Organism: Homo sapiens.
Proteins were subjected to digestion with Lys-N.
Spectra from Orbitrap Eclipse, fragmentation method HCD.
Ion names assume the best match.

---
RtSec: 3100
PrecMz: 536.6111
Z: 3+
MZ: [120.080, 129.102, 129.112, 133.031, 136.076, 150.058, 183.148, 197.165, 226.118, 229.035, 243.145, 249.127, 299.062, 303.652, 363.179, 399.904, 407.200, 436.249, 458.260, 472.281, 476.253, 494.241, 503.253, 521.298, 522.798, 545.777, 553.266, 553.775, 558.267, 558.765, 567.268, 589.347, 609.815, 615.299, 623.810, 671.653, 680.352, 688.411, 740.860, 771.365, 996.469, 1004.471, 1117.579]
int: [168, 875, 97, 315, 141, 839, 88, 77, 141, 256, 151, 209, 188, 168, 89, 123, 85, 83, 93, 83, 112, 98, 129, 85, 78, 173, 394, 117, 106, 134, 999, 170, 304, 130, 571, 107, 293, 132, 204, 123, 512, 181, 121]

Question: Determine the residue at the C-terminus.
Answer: Methionine (M).

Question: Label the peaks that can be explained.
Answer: 150.058 [y1], 249.127 [y2], 243.145 [b2], 771.365 [b7], 996.469 [b9], 567.268 [b10^2], 623.810 [b11^2], 680.352 [b12^2], 226.118 [b2-NH3], 558.267 [b10-H2O^2], 615.299 [b11-NH3^2], 363.179 [PQH internal], 589.347 [PQHLL internal], 688.411 [PQHLLV internal], 558.765 [b10-H2O^2 iso1]

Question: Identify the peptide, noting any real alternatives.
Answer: KNPNTSEPQHLLVM
Estimated probability: 99%

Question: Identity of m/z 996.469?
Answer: At m/z 996.469 the ion is b9, which denotes the first 9 residues (KNPNTSEPQ), charge 1+.

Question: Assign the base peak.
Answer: Assignment for m/z 567.268: b10^2, i.e. the first 10 residues (KNPNTSEPQH), charge 2+.